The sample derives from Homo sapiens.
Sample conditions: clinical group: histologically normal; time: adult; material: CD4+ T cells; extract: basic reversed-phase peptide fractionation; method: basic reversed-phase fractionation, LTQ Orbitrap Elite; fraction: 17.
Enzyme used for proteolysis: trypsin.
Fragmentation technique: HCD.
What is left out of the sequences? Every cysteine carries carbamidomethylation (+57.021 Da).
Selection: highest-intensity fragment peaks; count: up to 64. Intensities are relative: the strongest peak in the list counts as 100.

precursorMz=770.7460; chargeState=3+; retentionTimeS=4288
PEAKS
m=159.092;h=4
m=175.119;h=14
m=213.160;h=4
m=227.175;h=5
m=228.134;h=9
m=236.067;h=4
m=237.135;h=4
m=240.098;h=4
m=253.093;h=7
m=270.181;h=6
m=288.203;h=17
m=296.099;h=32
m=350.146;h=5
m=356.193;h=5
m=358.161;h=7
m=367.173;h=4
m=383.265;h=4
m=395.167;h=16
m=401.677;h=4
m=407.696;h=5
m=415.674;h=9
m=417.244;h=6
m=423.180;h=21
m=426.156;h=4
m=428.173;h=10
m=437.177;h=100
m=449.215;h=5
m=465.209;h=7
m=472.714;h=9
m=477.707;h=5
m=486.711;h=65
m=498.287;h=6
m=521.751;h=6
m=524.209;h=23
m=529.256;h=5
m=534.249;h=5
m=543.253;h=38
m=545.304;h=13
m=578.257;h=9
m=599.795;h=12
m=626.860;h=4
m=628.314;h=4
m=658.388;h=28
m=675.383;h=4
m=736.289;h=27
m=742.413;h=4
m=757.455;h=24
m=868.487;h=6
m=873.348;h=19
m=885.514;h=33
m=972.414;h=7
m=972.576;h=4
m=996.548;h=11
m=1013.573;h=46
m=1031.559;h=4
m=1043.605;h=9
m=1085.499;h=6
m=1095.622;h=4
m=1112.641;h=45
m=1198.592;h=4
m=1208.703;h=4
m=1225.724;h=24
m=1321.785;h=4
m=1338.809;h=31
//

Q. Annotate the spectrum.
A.
m/z 175.119: y1
m/z 288.203: y2
m/z 417.244: y3
m/z 545.304: y4
m/z 658.388: y5
m/z 757.455: y6
m/z 885.514: y7
m/z 1013.573: y8
m/z 1112.641: y9
m/z 1225.724: y10
m/z 1338.809: y11
m/z 296.099: b2
m/z 395.167: b3
m/z 524.209: b4
m/z 736.289: b6
m/z 873.348: b7
m/z 437.177: b7 2+
m/z 972.414: b8
m/z 486.711: b8 2+
m/z 1085.499: b9
m/z 543.253: b9 2+
m/z 1198.592: b10
m/z 599.795: b10 2+
m/z 868.487: y7-NH3
m/z 996.548: y8-NH3
m/z 498.287: y8-H2O 2+
m/z 1095.622: y9-NH3
m/z 1208.703: y10-NH3
m/z 1321.785: y11-NH3
m/z 428.173: b7-H2O 2+
m/z 477.707: b8-H2O 2+
m/z 534.249: b9-H2O 2+
m/z 367.173: a3
m/z 213.160: internal-VL
m/z 227.175: internal-LI
m/z 228.134: internal-VQ
m/z 237.135: internal-HV
m/z 253.093: internal-DH
m/z 350.146: internal-PDH
m/z 356.193: internal-VQQ
m/z 449.215: internal-PDHV
m/z 675.383: internal-PDHVLI

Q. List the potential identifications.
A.
1) (+43.01)-DHVEPDHVLIVQQVLQELR (99%)

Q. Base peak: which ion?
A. Assignment for m/z 437.177: b7 2+, i.e. the first 7 residues (DHVEPDH), charge 2+.

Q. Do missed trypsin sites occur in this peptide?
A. Missed sites: 0.

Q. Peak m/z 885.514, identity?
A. Identity of m/z 885.514: y7 - the last 7 residues (QVLQELR), charge 1+.

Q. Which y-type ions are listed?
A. y1, y2, y3, y4, y5, y6, y7, y8, y9, y10 and y11.